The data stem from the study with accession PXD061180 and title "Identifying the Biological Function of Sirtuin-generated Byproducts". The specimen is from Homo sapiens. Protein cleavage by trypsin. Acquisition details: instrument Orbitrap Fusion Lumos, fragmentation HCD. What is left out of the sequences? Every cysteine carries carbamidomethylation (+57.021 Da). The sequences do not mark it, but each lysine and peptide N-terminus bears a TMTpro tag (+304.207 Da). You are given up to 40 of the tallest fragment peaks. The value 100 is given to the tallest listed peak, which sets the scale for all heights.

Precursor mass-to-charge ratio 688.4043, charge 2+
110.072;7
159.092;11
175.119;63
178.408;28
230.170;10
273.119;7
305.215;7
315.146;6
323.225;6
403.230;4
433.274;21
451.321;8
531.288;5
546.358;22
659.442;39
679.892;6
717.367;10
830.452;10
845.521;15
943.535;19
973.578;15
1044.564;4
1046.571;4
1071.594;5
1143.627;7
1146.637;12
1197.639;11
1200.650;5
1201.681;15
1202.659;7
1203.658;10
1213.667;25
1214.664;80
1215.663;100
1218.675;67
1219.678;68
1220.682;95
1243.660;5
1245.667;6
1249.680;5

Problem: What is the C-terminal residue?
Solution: R, that is, arginine.

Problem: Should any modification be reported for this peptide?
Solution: Nope.

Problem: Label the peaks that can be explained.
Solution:
175.12 y1 +R
403.23 y3 +ID
531.29 y4 +Q
717.37 y5 +W
830.45 y6 +L
943.54 y7 +L
433.27 b1 +Q
546.36 b2 +L
659.44 b3 +L
845.52 b4 +W
973.58 b5 +Q
1201.68 b7 +ID
273.12 y2-NH3
679.89 prec-NH3²⁺
159.09 imm(W)
305.22 intact tag

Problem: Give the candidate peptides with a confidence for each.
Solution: QLLWQIDR
Confidence: 99%

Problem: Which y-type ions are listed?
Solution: y1, y3, y4, y5, y6 and y7.

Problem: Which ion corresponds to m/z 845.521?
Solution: The signal at m/z 845.521 corresponds to b4, namely the first 4 residues (QLLW), charge 1+.